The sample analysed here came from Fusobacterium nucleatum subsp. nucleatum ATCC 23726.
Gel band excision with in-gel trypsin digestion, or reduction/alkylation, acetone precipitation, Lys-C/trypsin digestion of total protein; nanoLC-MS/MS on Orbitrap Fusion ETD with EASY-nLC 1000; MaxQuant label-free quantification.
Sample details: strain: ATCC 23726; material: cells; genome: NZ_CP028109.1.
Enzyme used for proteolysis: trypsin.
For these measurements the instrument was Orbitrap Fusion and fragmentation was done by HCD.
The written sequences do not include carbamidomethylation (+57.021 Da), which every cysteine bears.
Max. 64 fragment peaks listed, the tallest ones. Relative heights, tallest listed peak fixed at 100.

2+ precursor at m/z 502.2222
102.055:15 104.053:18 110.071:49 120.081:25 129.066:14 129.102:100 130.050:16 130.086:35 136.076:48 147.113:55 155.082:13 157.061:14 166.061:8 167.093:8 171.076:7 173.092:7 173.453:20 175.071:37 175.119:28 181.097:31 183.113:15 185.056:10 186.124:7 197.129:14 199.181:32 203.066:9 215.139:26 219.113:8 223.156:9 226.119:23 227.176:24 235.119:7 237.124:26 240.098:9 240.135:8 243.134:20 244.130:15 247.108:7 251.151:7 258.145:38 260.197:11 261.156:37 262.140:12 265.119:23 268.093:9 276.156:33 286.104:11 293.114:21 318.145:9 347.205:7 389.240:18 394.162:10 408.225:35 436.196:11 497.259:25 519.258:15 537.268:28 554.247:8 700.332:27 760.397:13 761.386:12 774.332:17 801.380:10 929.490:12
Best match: DSTYEFNK (0.99)
Formula: C44H62N10O17
Monoisotopic mass: 1002.4294 Da
Mass error: +0.4 ppm
Share of listed intensity explained: 42%
Bonds covered: 6 of 7
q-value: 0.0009
Protein match: Ion-translocating oxidoreductase complex subunit G (rnfG, D5RF78)
Residues: 138-145
Species: Fusobacterium nucleatum
Precursor neutral mass: 1002.430 Da
Residues the ladder does not order: D1-S2
Peak assignments:
102.055 15 immonium E
104.053 18 ?
110.071 49 ?
120.081 25 immonium F
129.066 14 ?
129.102 100 y1-H2O
130.050 16 ?
130.086 35 y1-NH3
136.076 48 immonium Y
147.113 55 y1
155.082 13 ?
157.061 14 ?
166.061 8 ?
167.093 8 ?
171.076 7 ?
173.092 7 ?
173.453 20 ?
175.071 37 a2
175.119 28 ?
181.097 31 ?
183.113 15 ?
185.056 10 b2-H2O
186.124 7 ?
197.129 14 ?
199.181 32 ?
203.066 9 b2
215.139 26 ?
219.113 8 ?
223.156 9 ?
226.119 23 ?
227.176 24 ?
235.119 7 ?
237.124 26 ?
240.098 9 ?
240.135 8 ?
243.134 20 ?
244.130 15 y2-NH3
247.108 7 ?
251.151 7 ?
258.145 38 ?
260.197 11 ?
261.156 37 y2
262.140 12 ?
265.119 23 ?
268.093 9 ?
276.156 33 ?
286.104 11 b3-H2O
293.114 21 ?
318.145 9 ?
347.205 7 ?
389.240 18 ?
394.162 10 int. TYE
408.225 35 y3
436.196 11 y7-NH3²⁺
497.259 25 ?
519.258 15 y4-H2O
537.268 28 y4
554.247 8 ?
700.332 27 y5
760.397 13 ?
761.386 12 ?
774.332 17 ?
801.380 10 y6
929.490 12 ?